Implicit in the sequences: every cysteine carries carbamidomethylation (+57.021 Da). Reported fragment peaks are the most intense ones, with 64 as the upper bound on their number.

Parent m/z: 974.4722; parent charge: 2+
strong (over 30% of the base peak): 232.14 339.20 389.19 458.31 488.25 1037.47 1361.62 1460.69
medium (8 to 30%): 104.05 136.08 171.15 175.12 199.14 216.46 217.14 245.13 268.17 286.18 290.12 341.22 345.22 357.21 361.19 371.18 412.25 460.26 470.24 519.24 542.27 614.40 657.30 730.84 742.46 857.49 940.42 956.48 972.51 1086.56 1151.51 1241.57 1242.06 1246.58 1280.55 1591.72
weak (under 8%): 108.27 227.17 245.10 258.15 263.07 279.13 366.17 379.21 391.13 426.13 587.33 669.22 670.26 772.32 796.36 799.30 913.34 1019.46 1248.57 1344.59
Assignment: VVSAMVN(deam)CNDDQGVLLGR (99%)
Mods: deamidation on N7
Calculated mass: 1946.9190 Da
Precursor mass error: +5.6 ppm
Protein: Protein-glutamine gamma-glutamyltransferase 2 (Tgm2, P21981)
Residues: 223-240
Protein's organism: Mus musculus
Neutral mass: 1946.930 Da
Residues the ladder does not order: G13-V14
Assigned peaks:
- imm M, 104.05
- a2, 171.15
- y1, 175.12
- b2, 199.14
- int LL, 227.17
- y2, 232.14
- int VSA, 258.15
- b3-H2O, 268.17
- b3, 286.18
- int SAM, 290.12
- b4-H2O, 339.20
- y3, 345.22
- b4, 357.21
- int VSAM, 389.19
- y4, 458.31
- a5, 460.26
- b5-H2O, 470.24
- b5, 488.25
- y6, 614.40
- y13 2+, 730.84
- y7, 742.46
- y14 2+, 796.36
- y8, 857.49
- y9, 972.51
- y10, 1086.56
- y11, 1246.58
- y12-NH3, 1344.59
- y12, 1361.62
- y13, 1460.69
- y14, 1591.72

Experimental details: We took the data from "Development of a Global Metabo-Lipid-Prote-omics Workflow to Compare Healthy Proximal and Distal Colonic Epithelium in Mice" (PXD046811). The biological source of the sample is Mus musculus. The digestion used trypsin. Fragmentation by HCD; spectra measured on Q Exactive HF-X.